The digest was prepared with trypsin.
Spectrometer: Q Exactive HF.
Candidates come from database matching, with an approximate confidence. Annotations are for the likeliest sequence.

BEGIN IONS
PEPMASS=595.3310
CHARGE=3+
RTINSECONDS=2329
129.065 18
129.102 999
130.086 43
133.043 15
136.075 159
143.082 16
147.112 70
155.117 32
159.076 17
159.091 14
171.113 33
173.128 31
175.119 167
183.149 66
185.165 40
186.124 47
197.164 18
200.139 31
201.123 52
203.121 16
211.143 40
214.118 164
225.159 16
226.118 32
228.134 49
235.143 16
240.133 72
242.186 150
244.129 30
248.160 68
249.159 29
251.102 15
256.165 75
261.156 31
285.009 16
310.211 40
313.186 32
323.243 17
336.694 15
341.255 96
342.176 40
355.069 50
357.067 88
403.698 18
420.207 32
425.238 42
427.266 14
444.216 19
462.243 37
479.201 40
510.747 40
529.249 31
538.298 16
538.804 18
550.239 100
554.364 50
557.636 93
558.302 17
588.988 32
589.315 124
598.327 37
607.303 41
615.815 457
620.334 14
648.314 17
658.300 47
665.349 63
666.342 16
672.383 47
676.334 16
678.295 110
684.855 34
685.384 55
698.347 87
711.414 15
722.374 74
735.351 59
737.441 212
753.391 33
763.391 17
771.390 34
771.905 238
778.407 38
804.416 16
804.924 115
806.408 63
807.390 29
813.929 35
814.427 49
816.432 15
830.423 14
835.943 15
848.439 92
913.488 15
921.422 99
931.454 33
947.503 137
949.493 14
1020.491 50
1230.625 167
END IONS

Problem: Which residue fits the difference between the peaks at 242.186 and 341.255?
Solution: With a residue mass of 99.068, valine (V) matches the gap of 99.069.

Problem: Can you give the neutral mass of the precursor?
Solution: 1782.971 Da, found by subtracting 1.00728 from the m/z and multiplying the difference by 3.

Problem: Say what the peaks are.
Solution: {"175.119": "y1", "479.201": "y4", "550.239": "y5", "678.295": "y6", "403.698": "y7^2", "921.422": "y8", "1020.491": "y9", "510.747": "y9^2", "1230.625": "y11", "615.815": "y11^2", "665.349": "y12^2", "722.374": "y13^2", "771.905": "y14^2", "835.943": "y15^2", "557.636": "y15^3", "242.186": "b2", "341.255": "b3", "554.364": "b5", "607.303": "y11-17^2", "763.391": "y14-17^2", "225.159": "b2-17", "323.243": "b3-18", "310.211": "internal VPL", "313.186": "internal VNV", "425.238": "internal PLVD", "133.043": "imm C(cam)"}

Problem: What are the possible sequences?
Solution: LKVNVPLVDKQAC[+57.0215]GSR
Est. probability: 99%